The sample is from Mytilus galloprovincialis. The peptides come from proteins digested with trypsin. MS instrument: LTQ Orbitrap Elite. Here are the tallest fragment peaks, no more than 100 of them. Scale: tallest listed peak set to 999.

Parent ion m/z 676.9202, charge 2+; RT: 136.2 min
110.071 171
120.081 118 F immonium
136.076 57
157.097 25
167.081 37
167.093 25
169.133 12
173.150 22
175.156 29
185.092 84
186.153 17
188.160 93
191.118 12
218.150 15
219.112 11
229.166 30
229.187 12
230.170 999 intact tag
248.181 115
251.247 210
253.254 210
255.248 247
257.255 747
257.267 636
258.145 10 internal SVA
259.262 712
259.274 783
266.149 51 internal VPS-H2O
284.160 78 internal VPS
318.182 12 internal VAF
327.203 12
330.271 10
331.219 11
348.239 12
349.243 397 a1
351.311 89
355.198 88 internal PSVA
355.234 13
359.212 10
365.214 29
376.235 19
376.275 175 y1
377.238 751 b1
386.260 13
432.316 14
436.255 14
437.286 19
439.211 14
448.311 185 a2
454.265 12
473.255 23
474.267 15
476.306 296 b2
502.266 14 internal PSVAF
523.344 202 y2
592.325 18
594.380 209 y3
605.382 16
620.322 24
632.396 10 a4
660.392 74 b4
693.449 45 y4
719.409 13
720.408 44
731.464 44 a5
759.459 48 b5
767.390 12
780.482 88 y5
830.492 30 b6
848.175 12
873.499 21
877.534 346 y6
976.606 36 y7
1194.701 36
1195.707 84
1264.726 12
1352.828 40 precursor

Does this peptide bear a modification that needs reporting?
Yes, record a TMT 6/10/11-plex tag on the N-terminus and a TMT 6/10/11-plex tag on K8.

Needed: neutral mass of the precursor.
The m/z less the proton mass (1.00728), all multiplied by 2, is 1351.826 Da.

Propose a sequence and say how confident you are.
{"[TMT6plex]-FVPSVAFK[TMT6plex]": 0.99}

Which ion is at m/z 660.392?
Identity of m/z 660.392: b4 - the first 4 residues (FVPS), charge 1+.

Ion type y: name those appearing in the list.
y1, y2, y3, y4, y5, y6 and y7.

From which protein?
Amyloid beta A4 protein (MGAL_10B044903, A0A8B6FT12), residues 40 to 47.

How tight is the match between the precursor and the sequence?
Error -0.8 ppm vs. calculated m/z 676.9208.